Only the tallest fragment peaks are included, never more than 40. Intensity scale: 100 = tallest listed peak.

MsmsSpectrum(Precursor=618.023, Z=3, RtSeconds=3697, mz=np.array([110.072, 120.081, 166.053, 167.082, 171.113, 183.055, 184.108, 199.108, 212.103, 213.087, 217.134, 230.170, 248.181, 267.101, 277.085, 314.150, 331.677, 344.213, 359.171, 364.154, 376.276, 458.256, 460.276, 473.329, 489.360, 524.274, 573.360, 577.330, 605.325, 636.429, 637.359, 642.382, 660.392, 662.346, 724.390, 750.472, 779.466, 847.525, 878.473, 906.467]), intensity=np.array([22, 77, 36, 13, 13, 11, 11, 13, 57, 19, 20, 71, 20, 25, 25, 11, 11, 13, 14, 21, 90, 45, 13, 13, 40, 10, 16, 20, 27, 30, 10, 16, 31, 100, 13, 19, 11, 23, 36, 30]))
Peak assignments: {"376.276": "y1 +K(tmt)", "489.360": "y2 +L", "636.429": "y3 +F", "750.472": "y4 +N", "847.525": "y5 +P", "344.213": "b1 +(tmt)-N", "458.256": "b2 +N", "605.325": "b3 +F", "662.346": "b4 +G", "906.467": "b6 +PF", "577.330": "a3", "878.473": "a6", "184.108": "internal PN-CO", "212.103": "internal PN", "359.171": "internal PNF", "120.081": "imm(F)", "230.170": "intact tag"}
Putative IDs:
1) (tmt)-NNFGPFVPNFLK(tmt) (prob. 99%)
Calculated mass: 1851.0449 Da; Bond coverage: 10 of 11; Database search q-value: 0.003; From protein: Ornithine aminotransferase (OAT, Q6LFH8); Position in protein: 165-176; Order taken from the database: P5-F6

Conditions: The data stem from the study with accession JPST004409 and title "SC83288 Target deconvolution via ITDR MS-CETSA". The sample material stems from Plasmodium falciparum. Target deconvolution of the antimalarial compound SC83288 in live Plasmodium falciparum using isothermal dose-response mass spectrometry cellular thermal shift assay (ITDR-MS-CETSA). Cells were treated with a 10-point drug concentration range plus DMSO, heated at one of four temperatures (37, 50, 55, 60 °C), and the dose series was multiplexed by TMT labelling and split into 20 high-pH fractions per temperature. Experimental condition: run type: fraction series; material: live cells; treatment: SC83288 dose series and vehicle (DMSO); thermal challenge temperature: 37 °C; TMT channels: 10-point SC83288 concentration range and DMSO; fraction: 8. Proteolysis: trypsin. Precursors were fragmented using HCD; instrument: Q Exactive.